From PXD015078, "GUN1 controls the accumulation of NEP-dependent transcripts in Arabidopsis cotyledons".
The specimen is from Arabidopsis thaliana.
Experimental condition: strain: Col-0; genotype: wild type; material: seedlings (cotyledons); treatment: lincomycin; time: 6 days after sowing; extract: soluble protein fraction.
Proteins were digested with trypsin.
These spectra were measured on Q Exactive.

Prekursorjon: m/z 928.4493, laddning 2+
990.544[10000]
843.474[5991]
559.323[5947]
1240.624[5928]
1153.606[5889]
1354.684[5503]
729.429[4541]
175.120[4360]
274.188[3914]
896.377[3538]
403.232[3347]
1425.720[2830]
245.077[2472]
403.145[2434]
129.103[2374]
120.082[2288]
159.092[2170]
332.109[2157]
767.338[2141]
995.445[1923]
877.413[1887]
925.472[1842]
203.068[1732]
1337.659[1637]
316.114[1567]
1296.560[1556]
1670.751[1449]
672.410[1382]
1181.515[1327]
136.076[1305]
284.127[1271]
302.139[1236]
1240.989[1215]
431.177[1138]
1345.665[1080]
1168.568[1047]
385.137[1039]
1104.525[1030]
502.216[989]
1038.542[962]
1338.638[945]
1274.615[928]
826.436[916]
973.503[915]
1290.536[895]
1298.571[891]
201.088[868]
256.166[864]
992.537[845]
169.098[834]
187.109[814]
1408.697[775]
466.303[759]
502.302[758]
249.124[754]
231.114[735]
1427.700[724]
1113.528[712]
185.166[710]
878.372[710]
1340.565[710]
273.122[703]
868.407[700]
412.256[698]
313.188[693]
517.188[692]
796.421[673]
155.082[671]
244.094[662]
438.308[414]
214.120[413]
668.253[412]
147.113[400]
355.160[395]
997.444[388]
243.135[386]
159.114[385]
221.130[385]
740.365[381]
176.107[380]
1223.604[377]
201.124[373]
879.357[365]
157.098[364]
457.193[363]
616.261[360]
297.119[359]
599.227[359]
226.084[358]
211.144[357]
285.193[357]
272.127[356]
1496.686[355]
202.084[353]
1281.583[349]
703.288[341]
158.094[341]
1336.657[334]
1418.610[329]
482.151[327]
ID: VSDEANSYFNGLGVEVR
ID confidence: very strong
Modified residues: none
Chemical formula: C80H122N22O29
Calculated mass: 1854.8748 Da
Intensity explained: 60%
Backbone bonds with an ion: 15 of 16
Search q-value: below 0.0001
From protein: Aminopeptidase P1 (APP1, F4JQH3)
Position in protein: 232-248
Organism: Arabidopsis thaliana
Annotation:
| m/z | ion |
|---|---|
| 175.120 | y1+ |
| 274.188 | y2+ |
| 403.232 | y3+ |
| 502.302 | y4+ |
| 559.323 | y5+ |
| 672.410 | y6+ |
| 729.429 | y7+ |
| 843.474 | y8+ |
| 990.544 | y9+ |
| 1153.606 | y10+ |
| 1354.684 | y12+ |
| 1425.720 | y13+ |
| 187.109 | b2+ |
| 302.139 | b3+ |
| 431.177 | b4+ |
| 502.216 | b5+ |
| 616.261 | b6+ |
| 703.288 | b7+ |
| 158.094 | y1-NH3+ |
| 1223.604 | y11-NH3+ |
| 1337.659 | y12-NH3+ |
| 1408.697 | y13-NH3+ |
| 169.098 | b2-H2O+ |
| 284.127 | b3-H2O+ |
| 159.114 | a2+ |
| 129.103 | internal GV-CO |
| 157.098 | internal GV |
| 201.088 | internal EA |
| 202.084 | internal NS |
| 203.068 | internal SD |
| 245.077 | internal DE |
| 273.122 | internal ANS |
| 316.114 | internal DEA |
| 332.109 | internal SDE |
| 403.145 | internal SDEA |
| 120.082 | Imm-F |
| 136.076 | Imm-Y |